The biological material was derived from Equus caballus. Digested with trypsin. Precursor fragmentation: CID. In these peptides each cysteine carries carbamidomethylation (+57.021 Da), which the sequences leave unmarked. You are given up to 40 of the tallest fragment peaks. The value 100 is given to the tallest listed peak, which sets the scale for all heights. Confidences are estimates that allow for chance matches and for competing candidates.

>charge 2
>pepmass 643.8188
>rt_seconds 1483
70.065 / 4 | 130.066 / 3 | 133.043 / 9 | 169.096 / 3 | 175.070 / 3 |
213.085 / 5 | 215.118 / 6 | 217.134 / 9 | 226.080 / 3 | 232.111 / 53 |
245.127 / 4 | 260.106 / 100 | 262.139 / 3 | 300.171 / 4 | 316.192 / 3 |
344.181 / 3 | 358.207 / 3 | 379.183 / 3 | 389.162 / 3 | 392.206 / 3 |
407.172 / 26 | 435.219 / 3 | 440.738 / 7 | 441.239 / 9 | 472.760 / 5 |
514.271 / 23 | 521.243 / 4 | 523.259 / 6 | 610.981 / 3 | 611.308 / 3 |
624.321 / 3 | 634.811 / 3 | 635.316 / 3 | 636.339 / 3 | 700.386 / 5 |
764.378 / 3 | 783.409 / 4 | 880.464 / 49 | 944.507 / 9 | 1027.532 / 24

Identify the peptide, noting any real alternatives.
CVFPFIYQGR, probability 0.99

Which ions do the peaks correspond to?
70.065 is imm(P), 133.043 is a_1, 217.134 is int. FP-CO, 232.111 is a_2, 245.127 is int. FP, 260.106 is b_2, 379.183 is a_3, 389.162 is b_3-H2O, 392.206 is y_6++, 407.172 is b_3, 440.738 is y_7++, 514.271 is y_8++, 523.259 is y_4, 634.811 is precursor-H2O++, 635.316 is precursor-H2O++ isotope, 636.339 is y_5, 764.378 is b_6, 783.409 is y_6, 880.464 is y_7, 1027.532 is y_8

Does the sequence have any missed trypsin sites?
Missed sites: 0.